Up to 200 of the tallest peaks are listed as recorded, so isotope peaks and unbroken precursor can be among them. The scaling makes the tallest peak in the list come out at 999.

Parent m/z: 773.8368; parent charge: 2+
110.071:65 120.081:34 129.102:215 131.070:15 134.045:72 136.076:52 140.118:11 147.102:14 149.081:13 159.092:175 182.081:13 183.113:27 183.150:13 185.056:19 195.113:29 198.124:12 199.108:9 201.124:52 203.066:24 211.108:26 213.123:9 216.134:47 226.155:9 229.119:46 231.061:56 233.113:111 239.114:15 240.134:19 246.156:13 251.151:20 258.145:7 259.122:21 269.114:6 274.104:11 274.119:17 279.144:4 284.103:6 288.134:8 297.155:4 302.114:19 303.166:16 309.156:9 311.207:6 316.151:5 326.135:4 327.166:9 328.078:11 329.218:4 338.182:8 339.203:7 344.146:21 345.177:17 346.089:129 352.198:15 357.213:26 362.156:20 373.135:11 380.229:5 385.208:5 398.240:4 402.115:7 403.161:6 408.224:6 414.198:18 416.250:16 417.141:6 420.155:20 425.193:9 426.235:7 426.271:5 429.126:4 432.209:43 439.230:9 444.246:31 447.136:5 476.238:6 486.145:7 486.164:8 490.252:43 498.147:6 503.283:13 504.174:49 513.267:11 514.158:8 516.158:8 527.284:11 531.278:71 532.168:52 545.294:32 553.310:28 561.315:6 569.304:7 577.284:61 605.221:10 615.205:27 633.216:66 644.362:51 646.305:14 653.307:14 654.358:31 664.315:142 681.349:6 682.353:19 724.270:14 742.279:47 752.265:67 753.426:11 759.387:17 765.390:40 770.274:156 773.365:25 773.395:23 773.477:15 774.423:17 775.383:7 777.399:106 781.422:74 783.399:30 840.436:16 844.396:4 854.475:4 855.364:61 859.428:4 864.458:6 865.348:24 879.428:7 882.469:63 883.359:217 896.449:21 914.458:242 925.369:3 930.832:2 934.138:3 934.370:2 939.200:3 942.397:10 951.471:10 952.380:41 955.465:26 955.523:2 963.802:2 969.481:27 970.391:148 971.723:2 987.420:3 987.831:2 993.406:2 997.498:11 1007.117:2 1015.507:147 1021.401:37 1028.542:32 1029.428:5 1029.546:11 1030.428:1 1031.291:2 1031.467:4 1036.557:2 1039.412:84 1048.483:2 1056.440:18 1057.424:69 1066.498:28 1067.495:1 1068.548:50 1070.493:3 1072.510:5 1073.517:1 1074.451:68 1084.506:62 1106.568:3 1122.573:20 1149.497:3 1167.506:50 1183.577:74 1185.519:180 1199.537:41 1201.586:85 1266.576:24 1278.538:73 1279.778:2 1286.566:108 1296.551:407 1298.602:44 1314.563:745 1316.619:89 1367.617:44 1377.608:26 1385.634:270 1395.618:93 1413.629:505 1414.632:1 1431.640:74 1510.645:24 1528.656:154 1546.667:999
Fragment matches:
134.045 y1
233.113 y2
362.156 y3
490.252 y4
577.284 y5
664.315 y6
777.399 y7
914.458 y8
1015.507 y9
1201.586 y10
1316.619 y11
1431.640 y12
231.061 b2
346.089 b3
532.168 b4
633.216 b5
770.274 b6
883.359 b7
970.391 b8
1057.424 b9
1185.519 b10
1314.563 b11
1413.629 b12
344.146 y3-H2O
646.305 y6-H2O
759.387 y7-H2O
896.449 y8-H2O
997.498 y9-H2O
1183.577 y10-H2O
1298.602 y11-H2O
328.078 b3-H2O
514.158 b4-H2O
615.205 b5-H2O
752.265 b6-H2O
865.348 b7-H2O
952.380 b8-H2O
1039.412 b9-H2O
1167.506 b10-H2O
1296.551 b11-H2O
1395.618 b12-H2O
203.066 a2
504.174 a4
605.221 a5
742.279 a6
855.364 a7
942.397 a8
1029.428 a9
1286.566 a11
1385.634 a12
1546.667 p
183.113 LS-H2O internal
198.124 SK-H2O internal
201.124 LS internal
211.108 EV-H2O internal
216.134 SK internal
229.119 EV internal
239.114 TH internal
240.134 KE-H2O internal
251.151 HL internal
258.145 KE internal
274.119 DW-CO internal
288.134 WT internal
302.114 DW internal
303.166 SSK internal
327.166 SKE-H2O internal
338.182 HLS internal
339.203 KEV-H2O internal
345.177 SKE internal
352.198 THL internal
357.213 KEV internal
403.161 DWT internal
416.250 LSSK internal
417.141 DDW internal
425.193 WTH internal
432.209 SSKE internal
439.230 THLS internal
444.246 SKEV internal
110.071 imm(H)
159.092 imm(W)
1030.428 a9 M+1
1414.632 b12 M+1
Assignment: DDDWTHLSSKEVD (very strong)
Modified residues: none
Molecular formula: C65H95N17O27
Source protein: Sequestosome-1 (SQSTM1, Q13501)
Protein positions: 335-347
Precursor neutral mass: 1545.659 Da
Order not fixed by the main ion series: none

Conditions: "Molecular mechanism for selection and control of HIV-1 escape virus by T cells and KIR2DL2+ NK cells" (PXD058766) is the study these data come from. Species in the dataset: Homo sapiens and Human immunodeficiency virus 1. The study examines how HLA-C*12:02-restricted CD8+ T cells select an HIV-1 Pol escape mutant (PolV472A) and how KIR2DL2+ NK cells recognise cells infected with it. HLA class I immunopeptidomes were profiled from CD4.221-C*12:02 cells infected with wild-type NL4-3 or the PolV472A mutant virus, each sample split into odd and even HPLC fraction pools. Recorded for this sample: strain: CD4.221-C*12:02; material: B lymphoblastoid cells; treatment: HIV-1 NL4-3 PolV472A infection; genotype: virus Pol V472A mutant; time: 3 days post infection; extract: HLA class I peptides (W6/32 immunoprecipitation); fraction: even fraction pool. Note that the peptides were measured with no protease digestion. Acquisition instrument: Q Exactive HF.